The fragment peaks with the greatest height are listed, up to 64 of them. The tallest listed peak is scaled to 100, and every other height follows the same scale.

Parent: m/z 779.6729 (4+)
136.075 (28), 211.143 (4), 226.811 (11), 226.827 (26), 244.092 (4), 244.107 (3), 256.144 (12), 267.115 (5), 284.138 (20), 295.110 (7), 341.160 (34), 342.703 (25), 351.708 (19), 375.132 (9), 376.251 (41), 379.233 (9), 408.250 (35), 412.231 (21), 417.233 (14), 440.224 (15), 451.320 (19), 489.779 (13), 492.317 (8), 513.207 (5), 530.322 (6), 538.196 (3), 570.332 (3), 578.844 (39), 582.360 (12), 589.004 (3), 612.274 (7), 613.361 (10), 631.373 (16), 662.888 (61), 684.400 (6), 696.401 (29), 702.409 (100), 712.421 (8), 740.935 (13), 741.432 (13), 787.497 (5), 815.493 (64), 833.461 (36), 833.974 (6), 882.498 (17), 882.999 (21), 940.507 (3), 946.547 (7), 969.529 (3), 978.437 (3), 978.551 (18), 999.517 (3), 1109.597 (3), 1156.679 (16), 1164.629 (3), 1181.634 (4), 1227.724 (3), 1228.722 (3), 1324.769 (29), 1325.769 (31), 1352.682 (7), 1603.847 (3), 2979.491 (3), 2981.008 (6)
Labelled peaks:
* 702.41 = b5+
* 815.49 = b6+
* 662.89 = y9++
* 376.25 = b1+
* 578.84 = y7++
* 833.46 = y4+
* 341.16 = int. PWG
* 1325.77 = y9+ M+1
* 696.40 = y3+
* 1324.77 = y9+
* 136.08 = imm Y
* 883.00 = y13++ M+1
* 284.14 = int. PW
* 451.32 = y1+
* 978.55 = b7+
* 882.50 = y13++
* 631.37 = b4+
* 1156.68 = y7+
* 417.23 = y4++
* 741.43 = y11++ M+1
* 740.94 = y11++
* 582.36 = y2+
* 256.14 = int. PW-CO
* 613.36 = b4-H2O+
* 379.23 = int. PAPL
* 375.13 = int. MAGD
* 712.42 = y10++
* 492.32 = int. PAPLL
* 946.55 = y5+
* 295.11 = int. YM
* 1352.68 = b11+
* 530.32 = b3+
* 684.40 = b5-H2O+
* 833.97 = y12++
* 267.12 = int. YM-CO
* 787.50 = a6+
* 211.14 = int. PL
* 244.09 = int. AGD
* 1109.60 = b8+
* 244.11 = int. WG
* 570.33 = y7-NH3++
* 1228.72 = y8+ M+1
* 1227.72 = y8+
Top hit: (tmtpro)-APGTAIYMAGDPWGVPAPLLHNMK(tmtpro) (secure)
Modified residues: a TMTpro tag on the N-terminus and a TMTpro tag on K24
Theoretical neutral mass: 3114.6644 Da
Intensity explained: 79%
Source protein: Probable potassium transport system protein Kup (kup, Q6MLL0)
Location: 514-537
Species: Bdellovibrio bacteriovorus
Stretches of unproven order: P2-G3, A9-D11, P18-L19

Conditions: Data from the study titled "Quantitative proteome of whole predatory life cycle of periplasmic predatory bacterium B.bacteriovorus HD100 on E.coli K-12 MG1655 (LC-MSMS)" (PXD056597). Species: Bdellovibrio bacteriovorus HD100. The sample: strain: HD100 and K-12 MG1655; material: cell pellet; genotype: wild type; medium: Ca/HEPES buffer. Proteolytic enzyme: trypsin. Acquisition instrument: Orbitrap Fusion Lumos.